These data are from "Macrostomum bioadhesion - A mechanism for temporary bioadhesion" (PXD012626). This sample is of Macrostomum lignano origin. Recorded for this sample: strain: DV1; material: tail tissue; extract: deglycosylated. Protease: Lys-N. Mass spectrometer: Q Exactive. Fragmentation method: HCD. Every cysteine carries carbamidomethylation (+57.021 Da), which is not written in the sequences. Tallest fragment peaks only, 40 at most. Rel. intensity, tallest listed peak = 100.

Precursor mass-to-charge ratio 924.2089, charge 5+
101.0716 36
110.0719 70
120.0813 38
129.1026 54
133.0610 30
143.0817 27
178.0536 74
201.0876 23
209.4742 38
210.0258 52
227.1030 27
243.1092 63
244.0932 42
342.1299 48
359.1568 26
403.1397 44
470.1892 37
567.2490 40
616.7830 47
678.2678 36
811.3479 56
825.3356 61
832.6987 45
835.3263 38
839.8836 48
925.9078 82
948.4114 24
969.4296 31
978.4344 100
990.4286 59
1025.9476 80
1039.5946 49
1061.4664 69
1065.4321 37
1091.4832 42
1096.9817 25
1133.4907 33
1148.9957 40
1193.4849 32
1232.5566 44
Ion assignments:
y2	243.11
y3	403.14
y5	678.27
y6	825.34
y13^2	839.88
y15^2	925.91
y16^2	990.43
y17^2	1025.95
y18^2	1061.47
y19^2	1096.98
b7	835.33
b8	948.41
b10	1133.49
b10^2	567.25
b11	1232.56
b11^2	616.78
b17^2	978.43
b19^2	1091.48
b20^2	1149.00
b22^3	832.70
b17-H2O^2	969.43
internal AA	143.08
internal AE	201.09
internal PE	227.10
internal QD	244.09
internal PED	342.13
internal PEDQ	470.19
imm. Q	101.07
imm. H	110.07
imm. F	120.08
Peptide candidates:
1. KSESCQDIANVPIHCESPEDQAAAEGDCRPINNVFFQCHS: 90%
Mods: only the fixed ones; Chemical formula: C190H290N58O69S4; Monoisotopic mass: 4615.9849 Da; Mass error: +5.0 ppm; Matched intensity: 76%; Bonds covered: 17 of 39; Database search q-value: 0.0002; Order not shown by the fragments: K1-D7, A9-N10, P12-S17, P18-E19, G26-D27, C28-V34, F36-Q37, H39-S40